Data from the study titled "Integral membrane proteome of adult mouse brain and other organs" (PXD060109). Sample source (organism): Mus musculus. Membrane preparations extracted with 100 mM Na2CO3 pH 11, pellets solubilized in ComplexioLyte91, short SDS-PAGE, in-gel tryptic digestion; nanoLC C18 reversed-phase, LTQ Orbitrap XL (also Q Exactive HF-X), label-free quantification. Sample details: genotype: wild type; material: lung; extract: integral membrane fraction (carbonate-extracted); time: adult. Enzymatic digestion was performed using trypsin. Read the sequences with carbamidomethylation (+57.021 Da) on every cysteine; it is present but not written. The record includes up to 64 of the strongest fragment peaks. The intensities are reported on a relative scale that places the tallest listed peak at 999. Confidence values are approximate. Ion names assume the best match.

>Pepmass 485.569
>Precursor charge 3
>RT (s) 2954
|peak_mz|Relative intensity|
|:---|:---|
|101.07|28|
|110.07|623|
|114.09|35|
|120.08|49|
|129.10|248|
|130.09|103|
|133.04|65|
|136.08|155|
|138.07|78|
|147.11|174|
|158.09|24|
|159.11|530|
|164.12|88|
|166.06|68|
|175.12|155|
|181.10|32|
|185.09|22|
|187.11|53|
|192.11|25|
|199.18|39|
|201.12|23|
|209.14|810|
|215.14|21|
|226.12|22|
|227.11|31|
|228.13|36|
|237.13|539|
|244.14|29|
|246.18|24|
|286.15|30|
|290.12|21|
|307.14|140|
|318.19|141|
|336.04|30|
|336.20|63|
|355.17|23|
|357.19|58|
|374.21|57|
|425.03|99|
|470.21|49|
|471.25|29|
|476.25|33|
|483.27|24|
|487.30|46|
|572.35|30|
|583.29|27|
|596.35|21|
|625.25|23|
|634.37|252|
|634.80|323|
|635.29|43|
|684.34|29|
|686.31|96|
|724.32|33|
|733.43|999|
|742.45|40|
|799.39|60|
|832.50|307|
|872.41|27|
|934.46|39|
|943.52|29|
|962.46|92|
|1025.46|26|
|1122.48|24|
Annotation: [(129.10, "y1-H2O"), (130.09, "y1-NH3"), (133.04, "immonium C(cam)"), (136.08, "immonium Y"), (147.11, "y1"), (159.11, "a2"), (187.11, "b2"), (290.12, "y2-NH3"), (307.14, "y2"), (470.21, "y3"), (583.29, "y4"), (634.80, "y10++"), (684.34, "y11++"), (872.41, "b8"), (1025.46, "y8")]
Putative peptide: SVSRPTEDLYCK, probability 99%
Mods: only the fixed ones
Formula: C61H99N17O22S
Theoretical neutral mass: 1453.6871 Da
Bond coverage: 7 of 11
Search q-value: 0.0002
Order not fixed by the main ion series: S3-R4, P5-D8
Probably co-isolated: HVVFIAQR, 2+, precursor 485.28. Ions: y1 175.12, b2 237.13, b3 336.20, y3 374.21, b4 483.27, y4 487.30, b5 596.35, y5 634.37, y6 733.43, y7 832.50